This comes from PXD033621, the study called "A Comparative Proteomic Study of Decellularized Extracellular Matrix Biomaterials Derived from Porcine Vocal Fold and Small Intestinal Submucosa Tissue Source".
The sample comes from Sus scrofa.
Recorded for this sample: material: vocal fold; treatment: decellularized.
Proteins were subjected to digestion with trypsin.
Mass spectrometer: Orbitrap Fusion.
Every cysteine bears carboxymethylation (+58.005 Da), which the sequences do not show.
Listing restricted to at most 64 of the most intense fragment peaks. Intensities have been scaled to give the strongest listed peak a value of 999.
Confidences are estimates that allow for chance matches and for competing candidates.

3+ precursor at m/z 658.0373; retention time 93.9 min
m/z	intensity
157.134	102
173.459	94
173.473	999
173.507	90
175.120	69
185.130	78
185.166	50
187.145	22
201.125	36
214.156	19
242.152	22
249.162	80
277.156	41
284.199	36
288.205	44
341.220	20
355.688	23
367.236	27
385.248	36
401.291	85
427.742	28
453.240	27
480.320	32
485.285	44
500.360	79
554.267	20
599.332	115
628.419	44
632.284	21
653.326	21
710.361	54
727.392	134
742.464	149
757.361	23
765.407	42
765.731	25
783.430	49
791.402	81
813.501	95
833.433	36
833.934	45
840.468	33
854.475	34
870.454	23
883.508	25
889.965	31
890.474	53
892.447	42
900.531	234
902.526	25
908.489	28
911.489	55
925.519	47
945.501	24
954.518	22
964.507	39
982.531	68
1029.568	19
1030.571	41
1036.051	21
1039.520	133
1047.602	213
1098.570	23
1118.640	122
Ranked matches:
#1 ALVTLGNNAAFSANQVIIR (confidence 0.99)
Modified residues: none; Chemical formula: C87H146N26O26; Calculated mass: 1971.0902 Da; Error: -0.0 ppm; Bond coverage: 13 of 18; Precursor neutral mass: 1971.090 Da; Residues whose order the peaks leave open: A1-L2, L5-A9
Assignments:
900.531  y8
1047.602  y9
742.464  y6
1118.640  y10
157.134  a2
813.501  y7
401.291  y3
500.360  y4
185.130  b2
175.120  y1
925.519  b10
288.205  y2
628.419  y5
1030.571  y9-NH3
284.199  b3
385.248  b4
854.475  b9
480.320  b5-H2O
908.489  b10-NH3
367.236  b4-H2O
883.508  y8-NH3
341.220  QVI internal